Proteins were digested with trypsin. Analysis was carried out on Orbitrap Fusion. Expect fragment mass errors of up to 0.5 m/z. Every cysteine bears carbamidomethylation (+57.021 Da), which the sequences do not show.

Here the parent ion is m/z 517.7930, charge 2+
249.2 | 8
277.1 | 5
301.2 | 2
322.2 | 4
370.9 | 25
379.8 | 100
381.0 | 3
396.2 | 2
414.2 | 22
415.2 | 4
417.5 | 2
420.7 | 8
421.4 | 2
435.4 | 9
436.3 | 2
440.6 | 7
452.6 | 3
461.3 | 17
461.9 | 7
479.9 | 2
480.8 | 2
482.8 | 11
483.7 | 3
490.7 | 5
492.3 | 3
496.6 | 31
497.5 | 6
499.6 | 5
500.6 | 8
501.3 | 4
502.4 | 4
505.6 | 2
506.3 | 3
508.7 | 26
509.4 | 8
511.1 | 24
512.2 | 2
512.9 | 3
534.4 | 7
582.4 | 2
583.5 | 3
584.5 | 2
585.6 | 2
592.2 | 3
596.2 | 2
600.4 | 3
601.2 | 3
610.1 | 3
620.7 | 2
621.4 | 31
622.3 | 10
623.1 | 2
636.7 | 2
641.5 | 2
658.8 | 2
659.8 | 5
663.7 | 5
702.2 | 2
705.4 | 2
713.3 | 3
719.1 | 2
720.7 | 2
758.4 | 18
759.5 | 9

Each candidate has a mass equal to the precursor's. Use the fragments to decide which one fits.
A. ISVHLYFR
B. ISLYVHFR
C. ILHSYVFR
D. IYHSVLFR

D - IYHSVLFR. How many b and y ions does each candidate match? 4 for A, 4 for B, 5 for C and 13 for D.

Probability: 99%
Explained peaks:
249.2  a(2)
277.1  b(2)
322.2  y(2)
370.9  y(6)-H2O^2
379.8  y(6)^2
396.2  b(3)-H2O
414.2  b(3)
415.2  b(3) isotope
435.4  y(3)
436.3  y(3) isotope
461.3  y(7)^2
501.3  b(4)
508.7  precursor-H2O^2
534.4  y(4)
600.4  b(5)
621.4  y(5)
622.3  y(5) isotope
713.3  b(6)
758.4  y(6)
759.5  y(6) isotope